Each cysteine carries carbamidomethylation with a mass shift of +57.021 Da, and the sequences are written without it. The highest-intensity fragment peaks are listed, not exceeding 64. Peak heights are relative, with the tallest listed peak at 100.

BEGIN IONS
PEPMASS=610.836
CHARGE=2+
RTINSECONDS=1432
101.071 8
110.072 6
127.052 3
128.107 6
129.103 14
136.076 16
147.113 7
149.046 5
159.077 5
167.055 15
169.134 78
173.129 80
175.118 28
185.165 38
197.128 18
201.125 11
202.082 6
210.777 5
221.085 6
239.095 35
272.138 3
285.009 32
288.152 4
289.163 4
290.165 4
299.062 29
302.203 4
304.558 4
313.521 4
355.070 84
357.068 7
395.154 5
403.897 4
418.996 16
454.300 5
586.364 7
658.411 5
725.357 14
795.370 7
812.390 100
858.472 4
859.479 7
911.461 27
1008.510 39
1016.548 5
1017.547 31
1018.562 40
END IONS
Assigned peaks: 101.071 imm Q | 136.076 imm Y | 175.118 y1 | 185.165 a2 | 725.357 y6 | 795.370 y7-NH3 | 812.390 y7 | 911.461 y8 | 1008.510 y9
What it could be:
- VIPVSGQTYTR, near certain, 99%
Modified residues: none
Share of listed intensity explained: 31%
Backbone bonds with an ion: 5 of 10
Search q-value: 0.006
From protein: Adenylosuccinate lyase (PTTT1_LOCUS28640, A0A8J9S8I6)
Taxon: Phaeodactylum tricornutum
Residues the ladder does not order: V1-I2, G6-T10

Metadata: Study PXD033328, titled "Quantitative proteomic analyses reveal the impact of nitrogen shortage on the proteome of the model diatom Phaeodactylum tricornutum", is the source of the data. Sampled organism(s): Phaeodactylum tricornutum. Recorded for this sample: strain: Pt1 CCMP2561; material: cells; time: 7 days. Digestion: trypsin. Fragment spectra were generated by HCD and measured on Q Exactive HF.